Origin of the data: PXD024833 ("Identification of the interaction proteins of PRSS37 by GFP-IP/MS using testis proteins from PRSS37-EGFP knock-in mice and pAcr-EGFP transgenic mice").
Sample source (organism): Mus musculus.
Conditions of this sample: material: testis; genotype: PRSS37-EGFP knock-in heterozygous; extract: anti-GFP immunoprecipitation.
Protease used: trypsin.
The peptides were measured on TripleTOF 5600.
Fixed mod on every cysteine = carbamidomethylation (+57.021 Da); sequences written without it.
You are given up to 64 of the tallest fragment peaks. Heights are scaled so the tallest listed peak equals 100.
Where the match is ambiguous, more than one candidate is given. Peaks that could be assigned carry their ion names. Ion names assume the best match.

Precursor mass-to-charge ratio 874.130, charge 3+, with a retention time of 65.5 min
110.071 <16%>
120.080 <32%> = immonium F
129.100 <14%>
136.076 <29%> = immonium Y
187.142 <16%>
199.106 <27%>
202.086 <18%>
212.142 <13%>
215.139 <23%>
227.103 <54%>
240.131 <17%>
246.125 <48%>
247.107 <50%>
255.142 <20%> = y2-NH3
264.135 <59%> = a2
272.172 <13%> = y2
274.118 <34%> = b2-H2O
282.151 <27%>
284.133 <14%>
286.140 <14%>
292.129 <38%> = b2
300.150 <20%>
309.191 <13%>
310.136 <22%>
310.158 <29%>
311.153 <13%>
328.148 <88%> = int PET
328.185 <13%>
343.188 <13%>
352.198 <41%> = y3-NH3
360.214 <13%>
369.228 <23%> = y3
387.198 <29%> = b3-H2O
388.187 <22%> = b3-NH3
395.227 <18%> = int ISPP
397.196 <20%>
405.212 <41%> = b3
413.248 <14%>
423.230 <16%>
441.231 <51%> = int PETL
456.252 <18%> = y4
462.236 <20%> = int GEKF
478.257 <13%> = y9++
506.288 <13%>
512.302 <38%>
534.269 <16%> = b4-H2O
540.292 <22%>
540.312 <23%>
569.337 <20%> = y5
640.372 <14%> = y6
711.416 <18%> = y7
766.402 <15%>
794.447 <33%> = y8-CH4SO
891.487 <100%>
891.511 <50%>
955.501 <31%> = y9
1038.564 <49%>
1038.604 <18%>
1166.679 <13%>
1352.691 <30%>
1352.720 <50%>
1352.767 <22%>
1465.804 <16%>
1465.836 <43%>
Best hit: QYLFPETLVIGEKFPM[+15.9949]AAISPPR - 90%
Modified residues: oxidation on M16
Formula: C123H190N28O33S
Calculated monoisotopic mass: 2619.3771 Da
Explained intensity: 41%
Bond coverage: 9 of 22
Measured neutral mass: 2619.368 Da
Order not shown by the fragments: Q1-Y2, F4-F14, P15-M16, P22-R23